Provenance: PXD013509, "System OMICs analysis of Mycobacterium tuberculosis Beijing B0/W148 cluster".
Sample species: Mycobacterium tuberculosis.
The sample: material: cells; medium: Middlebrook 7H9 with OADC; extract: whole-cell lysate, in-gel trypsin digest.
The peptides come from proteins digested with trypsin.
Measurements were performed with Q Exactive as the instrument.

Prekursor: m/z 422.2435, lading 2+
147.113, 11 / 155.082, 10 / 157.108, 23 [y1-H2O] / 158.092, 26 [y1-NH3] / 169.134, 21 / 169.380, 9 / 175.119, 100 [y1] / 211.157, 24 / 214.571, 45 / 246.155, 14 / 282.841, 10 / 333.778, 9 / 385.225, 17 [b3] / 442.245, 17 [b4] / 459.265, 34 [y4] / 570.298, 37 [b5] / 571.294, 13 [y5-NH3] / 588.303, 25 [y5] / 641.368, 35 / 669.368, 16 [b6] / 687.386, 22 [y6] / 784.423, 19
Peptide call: RVEGQVR
Estimated confidence: 0.99
Modifications: none | Elemental formula: C34H62N14O11 | Theoretical neutral mass: 842.4722 Da | Precursor error: +0.2 ppm | Intensity explained: 61% | Cleavages seen: 6 of 6 | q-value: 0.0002 | Organism: Mycobacterium tuberculosis | Residues whose order the peaks leave open: none